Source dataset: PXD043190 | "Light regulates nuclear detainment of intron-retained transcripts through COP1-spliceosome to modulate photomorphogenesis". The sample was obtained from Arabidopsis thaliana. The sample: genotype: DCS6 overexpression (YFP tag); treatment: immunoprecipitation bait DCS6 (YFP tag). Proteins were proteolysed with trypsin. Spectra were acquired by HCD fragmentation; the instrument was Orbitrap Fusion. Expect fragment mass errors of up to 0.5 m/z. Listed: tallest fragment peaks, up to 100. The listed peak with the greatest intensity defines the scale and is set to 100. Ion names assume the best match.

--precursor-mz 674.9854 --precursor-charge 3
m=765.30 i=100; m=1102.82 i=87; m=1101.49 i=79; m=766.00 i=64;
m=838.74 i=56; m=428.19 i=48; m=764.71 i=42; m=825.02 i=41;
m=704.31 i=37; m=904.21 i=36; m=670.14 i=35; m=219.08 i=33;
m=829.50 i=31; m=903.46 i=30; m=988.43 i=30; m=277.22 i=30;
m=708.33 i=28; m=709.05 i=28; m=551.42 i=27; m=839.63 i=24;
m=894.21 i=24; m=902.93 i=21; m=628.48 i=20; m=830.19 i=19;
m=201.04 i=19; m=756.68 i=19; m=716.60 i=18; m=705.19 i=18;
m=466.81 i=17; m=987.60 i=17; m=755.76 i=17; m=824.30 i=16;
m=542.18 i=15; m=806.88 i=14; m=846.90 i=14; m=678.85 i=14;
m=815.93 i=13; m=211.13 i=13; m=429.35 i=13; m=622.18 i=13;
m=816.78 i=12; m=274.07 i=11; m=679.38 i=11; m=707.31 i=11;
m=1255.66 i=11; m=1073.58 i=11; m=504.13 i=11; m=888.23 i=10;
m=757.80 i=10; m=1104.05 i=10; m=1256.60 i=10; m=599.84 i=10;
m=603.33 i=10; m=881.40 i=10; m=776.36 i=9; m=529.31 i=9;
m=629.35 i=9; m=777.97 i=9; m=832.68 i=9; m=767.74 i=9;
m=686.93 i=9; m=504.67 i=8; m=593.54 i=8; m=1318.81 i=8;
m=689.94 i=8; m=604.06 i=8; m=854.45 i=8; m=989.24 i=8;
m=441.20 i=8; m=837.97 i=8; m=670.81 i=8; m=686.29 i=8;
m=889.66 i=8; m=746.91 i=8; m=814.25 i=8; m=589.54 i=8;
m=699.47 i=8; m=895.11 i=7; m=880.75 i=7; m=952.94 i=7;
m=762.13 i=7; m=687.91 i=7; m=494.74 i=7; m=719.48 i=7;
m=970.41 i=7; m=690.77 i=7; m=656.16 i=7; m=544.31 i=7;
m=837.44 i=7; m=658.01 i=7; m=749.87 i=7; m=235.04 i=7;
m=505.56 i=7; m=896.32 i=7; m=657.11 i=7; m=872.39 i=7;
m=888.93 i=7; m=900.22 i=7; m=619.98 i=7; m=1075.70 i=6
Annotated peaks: 201.04 -> y2-H2O, 211.13 -> b2, 219.08 -> y2, 542.18 -> b5-H2O or b10-H2O²⁺, 551.42 -> b10²⁺, 599.84 -> b11²⁺, 628.48 -> b12²⁺, 678.85 -> b13²⁺, 707.31 -> b14²⁺, 755.76 -> b15-H2O²⁺, 765.30 -> b15²⁺, 825.02 -> y8, 829.50 -> b16-H2O²⁺, 838.74 -> b16²⁺, 872.39 -> a8, 900.22 -> b8, 902.93 -> b17²⁺, 970.41 -> b9-NH3, 987.60 -> b9, 1101.49 -> b10, 1255.66 -> b12, 1256.60 -> b12 13C
Candidate: LPDSFRPSSNPGTGDFEVT
How sure: high
Elemental formula: C88H131N23O32 | Backbone bonds with an ion: 11 of 18 | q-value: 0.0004 | Observed mass: 2021.934 Da | Peptide ends: one end was not made by the enzyme | Residues whose order the peaks leave open: L1-P2, D3-S8, V18-T19